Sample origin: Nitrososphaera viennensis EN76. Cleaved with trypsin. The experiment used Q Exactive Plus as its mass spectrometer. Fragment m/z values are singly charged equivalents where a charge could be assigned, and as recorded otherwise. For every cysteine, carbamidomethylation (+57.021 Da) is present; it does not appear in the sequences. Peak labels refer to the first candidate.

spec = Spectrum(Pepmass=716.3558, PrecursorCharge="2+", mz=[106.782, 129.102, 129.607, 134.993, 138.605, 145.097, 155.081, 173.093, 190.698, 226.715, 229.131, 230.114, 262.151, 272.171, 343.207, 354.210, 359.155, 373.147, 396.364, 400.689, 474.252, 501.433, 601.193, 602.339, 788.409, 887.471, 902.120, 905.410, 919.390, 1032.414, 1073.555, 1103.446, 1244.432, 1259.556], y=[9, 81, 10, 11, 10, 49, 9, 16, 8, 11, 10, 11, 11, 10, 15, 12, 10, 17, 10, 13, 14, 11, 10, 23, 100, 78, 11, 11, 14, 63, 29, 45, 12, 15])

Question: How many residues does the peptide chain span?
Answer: It contains 13 residues.

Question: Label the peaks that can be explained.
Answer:
272.171  y2 +PR
343.207  y3 +A
474.252  y4 +M
602.339  y5 +K
788.409  y7 +AD
887.471  y8 +V
1073.555  y9 +W
173.093  b2 +TA
230.114  b3 +G
359.155  b4 +E
155.081  b2-H2O
145.097  a2
373.147  int(GEW)

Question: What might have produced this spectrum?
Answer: TAGEWVADKMAPR [0.99]

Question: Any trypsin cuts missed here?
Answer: No cut occurred after K9, so the count is 1.

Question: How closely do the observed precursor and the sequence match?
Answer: Since the calculated m/z is 716.3561, the error works out to -0.4 ppm.

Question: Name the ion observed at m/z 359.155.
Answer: The peak at m/z 359.155 belongs to b4, i.e. the first 4 residues (TAGE), charge 1+.